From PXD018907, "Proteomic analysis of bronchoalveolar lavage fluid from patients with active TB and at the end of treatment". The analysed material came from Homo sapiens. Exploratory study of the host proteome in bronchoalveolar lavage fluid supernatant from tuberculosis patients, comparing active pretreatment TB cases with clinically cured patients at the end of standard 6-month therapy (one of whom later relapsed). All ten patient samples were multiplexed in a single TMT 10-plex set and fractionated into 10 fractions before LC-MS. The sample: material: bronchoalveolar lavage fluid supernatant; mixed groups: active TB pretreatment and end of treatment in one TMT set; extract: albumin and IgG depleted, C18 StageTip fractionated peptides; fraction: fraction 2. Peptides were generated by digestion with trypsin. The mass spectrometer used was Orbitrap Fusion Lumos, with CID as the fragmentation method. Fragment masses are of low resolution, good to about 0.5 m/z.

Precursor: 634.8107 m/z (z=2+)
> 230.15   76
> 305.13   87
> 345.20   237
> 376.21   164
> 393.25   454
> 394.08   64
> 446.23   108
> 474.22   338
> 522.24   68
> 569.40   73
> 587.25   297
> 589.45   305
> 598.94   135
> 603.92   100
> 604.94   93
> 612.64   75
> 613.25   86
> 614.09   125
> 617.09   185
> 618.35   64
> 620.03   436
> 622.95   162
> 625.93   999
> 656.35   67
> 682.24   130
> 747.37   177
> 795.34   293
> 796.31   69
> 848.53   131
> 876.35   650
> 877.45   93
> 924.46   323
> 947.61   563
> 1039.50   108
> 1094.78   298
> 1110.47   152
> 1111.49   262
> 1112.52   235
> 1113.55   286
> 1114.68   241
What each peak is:
m/z 393.25: y3
m/z 522.24: y4
m/z 682.24: y5
m/z 795.34: y6
m/z 924.46: y7
m/z 345.20: b1
m/z 474.22: b2
m/z 587.25: b3
m/z 747.37: b4
m/z 876.35: b5
m/z 947.61: b6
m/z 305.13: y2-NH3
m/z 376.21: y3-NH3
m/z 569.40: b3-H2O
m/z 446.23: a2
m/z 625.93: parent-H2O^2+
m/z 394.08: y3 isotope
m/z 796.31: y6 isotope
m/z 877.45: b5 isotope
Leading candidate: [+229.1629]-DEIC[+57.0215]EAFR
How sure: 99%
Monoisotopic mass: 1267.6070 Da | Explained intensity: 59% | Backbone bonds with an ion: 6 of 7 | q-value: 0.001 | Neutral mass: 1267.607 Da | Cleavage: one end was not made by the enzyme